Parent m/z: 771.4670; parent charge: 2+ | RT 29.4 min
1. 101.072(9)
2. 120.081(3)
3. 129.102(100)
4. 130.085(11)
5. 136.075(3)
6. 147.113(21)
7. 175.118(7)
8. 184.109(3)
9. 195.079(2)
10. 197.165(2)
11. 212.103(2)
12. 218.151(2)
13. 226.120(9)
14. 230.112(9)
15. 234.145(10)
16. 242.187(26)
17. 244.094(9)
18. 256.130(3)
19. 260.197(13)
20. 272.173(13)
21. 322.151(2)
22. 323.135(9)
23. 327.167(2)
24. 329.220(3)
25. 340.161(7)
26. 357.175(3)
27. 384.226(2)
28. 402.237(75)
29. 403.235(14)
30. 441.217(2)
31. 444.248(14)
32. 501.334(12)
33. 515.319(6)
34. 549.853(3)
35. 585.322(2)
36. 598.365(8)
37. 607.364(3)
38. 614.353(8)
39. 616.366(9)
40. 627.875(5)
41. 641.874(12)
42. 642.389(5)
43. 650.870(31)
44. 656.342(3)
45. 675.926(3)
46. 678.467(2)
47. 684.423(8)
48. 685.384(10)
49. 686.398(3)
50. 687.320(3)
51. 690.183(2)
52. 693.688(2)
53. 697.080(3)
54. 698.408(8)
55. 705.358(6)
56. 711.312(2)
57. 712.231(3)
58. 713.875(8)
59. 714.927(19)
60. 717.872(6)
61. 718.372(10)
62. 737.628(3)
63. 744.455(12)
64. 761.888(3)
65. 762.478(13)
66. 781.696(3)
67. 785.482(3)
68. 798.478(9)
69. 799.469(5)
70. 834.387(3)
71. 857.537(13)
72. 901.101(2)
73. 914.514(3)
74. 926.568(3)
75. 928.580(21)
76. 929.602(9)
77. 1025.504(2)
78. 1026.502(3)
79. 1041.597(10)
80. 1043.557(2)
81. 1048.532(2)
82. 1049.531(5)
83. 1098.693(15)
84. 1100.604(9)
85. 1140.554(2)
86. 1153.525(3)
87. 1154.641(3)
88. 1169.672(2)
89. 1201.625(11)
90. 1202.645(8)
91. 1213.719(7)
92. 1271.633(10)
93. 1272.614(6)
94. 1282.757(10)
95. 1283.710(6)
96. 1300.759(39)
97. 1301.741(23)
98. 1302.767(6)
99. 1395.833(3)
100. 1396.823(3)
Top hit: LKSDGLALKDQLIK [99%]
PTMs: none | Precursor error: +0.4 ppm | Bonds covered: 12 of 13 | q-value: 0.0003 | Protein: Uncharacterized membrane protein YhaH (yhaH, O07516) | Position in protein: 51-64 | Observed mass: 1540.919 Da
Matched peaks: 101.07 immonium Q, 129.10 y1-H2O, 130.09 y1-NH3, 147.11 y1, 242.19 b2, 244.09 internal DQ, 260.20 y2, 329.22 b3, 444.25 b4, 501.33 y4, 549.85 y10++, 585.32 b11++, 598.37 y5-H2O, 607.36 y11++, 614.35 b6, 616.37 y5, 641.87 b12++, 650.87 y12++, 685.38 b7, 698.41 b13++, 714.93 y13++, 744.46 y6, 798.48 b8, 857.54 y7, 926.57 b9, 928.58 y8, 1041.60 b10, 1098.69 y10, 1169.67 b11, 1213.72 y11, 1282.76 b12, 1283.71 y12-NH3, 1300.76 y12, 1395.83 b13

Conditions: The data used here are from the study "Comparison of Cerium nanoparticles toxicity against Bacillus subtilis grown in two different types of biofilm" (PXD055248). Sample source (organism): Bacillus subtilis. Experimental condition: strain: NCIB3610. The proteins had been digested by trypsin. Acquisition was done on Q Exactive.